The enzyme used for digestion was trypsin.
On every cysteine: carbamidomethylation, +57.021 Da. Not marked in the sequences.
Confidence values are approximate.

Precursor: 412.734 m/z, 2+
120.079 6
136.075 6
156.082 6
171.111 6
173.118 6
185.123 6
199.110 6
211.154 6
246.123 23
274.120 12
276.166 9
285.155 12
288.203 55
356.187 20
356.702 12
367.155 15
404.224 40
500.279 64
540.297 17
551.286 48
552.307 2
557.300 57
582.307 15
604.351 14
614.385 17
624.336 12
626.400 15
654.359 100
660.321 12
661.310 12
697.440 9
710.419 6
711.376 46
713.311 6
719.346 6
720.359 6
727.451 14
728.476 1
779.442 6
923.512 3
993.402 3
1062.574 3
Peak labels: 288.203 y2 | 500.279 y4 | 557.300 y5 | 654.359 y6 | 711.376 y7 | 356.187 y7^2 | 171.111 b2 | 404.224 prec-17^2
Call: LGPGPDLR
Conf.: 99%
Modifications: none
Chemical formula: C36H61N11O11
Theoretical neutral mass: 823.4552 Da
Intensity explained: 53%
Bond coverage: 5 of 7
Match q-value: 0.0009